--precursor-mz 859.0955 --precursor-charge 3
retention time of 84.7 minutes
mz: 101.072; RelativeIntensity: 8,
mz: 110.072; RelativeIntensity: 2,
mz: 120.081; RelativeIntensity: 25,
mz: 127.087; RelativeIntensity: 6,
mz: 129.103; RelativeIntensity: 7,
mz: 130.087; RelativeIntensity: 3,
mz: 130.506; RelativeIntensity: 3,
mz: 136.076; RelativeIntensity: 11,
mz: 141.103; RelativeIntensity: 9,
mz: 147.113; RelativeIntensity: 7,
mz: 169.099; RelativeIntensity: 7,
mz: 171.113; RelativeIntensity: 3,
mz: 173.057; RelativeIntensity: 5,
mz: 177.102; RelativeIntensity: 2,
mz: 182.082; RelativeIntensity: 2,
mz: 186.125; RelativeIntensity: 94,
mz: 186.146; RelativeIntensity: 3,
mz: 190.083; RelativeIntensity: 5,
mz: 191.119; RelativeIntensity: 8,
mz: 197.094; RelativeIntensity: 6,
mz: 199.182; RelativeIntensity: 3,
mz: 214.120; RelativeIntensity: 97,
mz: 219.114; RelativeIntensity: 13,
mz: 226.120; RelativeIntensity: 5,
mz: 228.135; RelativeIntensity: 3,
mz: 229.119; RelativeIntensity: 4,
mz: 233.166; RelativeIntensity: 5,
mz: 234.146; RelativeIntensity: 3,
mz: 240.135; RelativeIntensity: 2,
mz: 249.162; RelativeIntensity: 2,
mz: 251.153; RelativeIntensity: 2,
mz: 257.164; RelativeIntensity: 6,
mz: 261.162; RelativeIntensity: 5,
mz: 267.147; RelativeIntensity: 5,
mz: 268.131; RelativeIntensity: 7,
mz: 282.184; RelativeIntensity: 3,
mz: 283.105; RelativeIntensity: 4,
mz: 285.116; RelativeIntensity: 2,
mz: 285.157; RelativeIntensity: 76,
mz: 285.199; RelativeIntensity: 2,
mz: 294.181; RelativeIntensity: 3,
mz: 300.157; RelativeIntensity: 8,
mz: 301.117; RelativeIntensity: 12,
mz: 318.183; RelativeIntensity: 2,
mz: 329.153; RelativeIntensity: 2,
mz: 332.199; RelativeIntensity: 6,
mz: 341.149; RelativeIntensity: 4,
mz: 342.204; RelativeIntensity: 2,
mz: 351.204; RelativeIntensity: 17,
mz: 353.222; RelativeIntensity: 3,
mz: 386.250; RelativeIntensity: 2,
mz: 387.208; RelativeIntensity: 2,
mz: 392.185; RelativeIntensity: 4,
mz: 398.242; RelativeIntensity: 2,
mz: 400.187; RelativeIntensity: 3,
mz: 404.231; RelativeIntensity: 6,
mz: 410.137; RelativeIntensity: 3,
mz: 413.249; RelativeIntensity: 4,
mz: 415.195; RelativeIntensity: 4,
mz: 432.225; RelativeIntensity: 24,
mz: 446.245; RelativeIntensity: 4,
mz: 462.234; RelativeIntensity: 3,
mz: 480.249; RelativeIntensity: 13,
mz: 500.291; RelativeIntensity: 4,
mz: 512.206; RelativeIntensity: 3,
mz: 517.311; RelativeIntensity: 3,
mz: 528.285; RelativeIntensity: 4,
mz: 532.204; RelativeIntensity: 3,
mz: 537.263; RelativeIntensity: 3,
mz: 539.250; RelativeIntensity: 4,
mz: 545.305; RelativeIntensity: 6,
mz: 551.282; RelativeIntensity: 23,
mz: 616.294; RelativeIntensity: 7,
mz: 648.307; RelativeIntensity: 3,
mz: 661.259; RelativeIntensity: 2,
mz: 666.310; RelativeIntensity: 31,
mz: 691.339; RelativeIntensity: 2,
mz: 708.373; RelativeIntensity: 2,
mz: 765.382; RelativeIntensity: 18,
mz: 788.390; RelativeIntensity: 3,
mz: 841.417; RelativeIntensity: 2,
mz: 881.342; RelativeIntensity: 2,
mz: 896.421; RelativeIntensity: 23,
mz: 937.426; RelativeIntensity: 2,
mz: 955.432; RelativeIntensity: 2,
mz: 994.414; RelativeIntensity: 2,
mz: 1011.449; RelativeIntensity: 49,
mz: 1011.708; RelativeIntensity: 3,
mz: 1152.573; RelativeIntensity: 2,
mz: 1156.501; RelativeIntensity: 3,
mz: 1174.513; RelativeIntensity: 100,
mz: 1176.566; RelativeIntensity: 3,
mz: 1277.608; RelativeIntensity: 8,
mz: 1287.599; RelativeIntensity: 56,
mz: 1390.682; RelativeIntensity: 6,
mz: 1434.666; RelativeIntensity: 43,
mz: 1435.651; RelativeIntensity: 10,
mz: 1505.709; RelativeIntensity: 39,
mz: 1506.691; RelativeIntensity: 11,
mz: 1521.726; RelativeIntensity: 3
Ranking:
#1 DGQVEILADIMLTNSTSHLSSESK: 0.90
PTMs: none | Chemical formula: C107H179N29O42S | Bond coverage: 10 of 23 | Protein: Mitochondrial distribution and morphology protein 32 (MDM32, Q12171) | Residues whose order the peaks leave open: D1-G2, E5-I10, N14-L19, S20-E22
Fragment annotation: b3 (301.117) | y12 (1277.608) | immonium Q (101.072) | y1 (147.113) | y1-H2O (129.103) | y13 (1390.682) | b2 (173.057) | b3-H2O (283.105) | y11 (1176.566) | y5 (537.263) | y1-NH3 (130.087) | b5-NH3 (512.206) | b4 (400.187) | y14 (1521.726) | y2 (234.146) | immonium H (110.072)

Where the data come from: The sample derives from Saccharomyces cerevisiae. The digesting enzyme was trypsin. How were the ions fragmented? By HCD.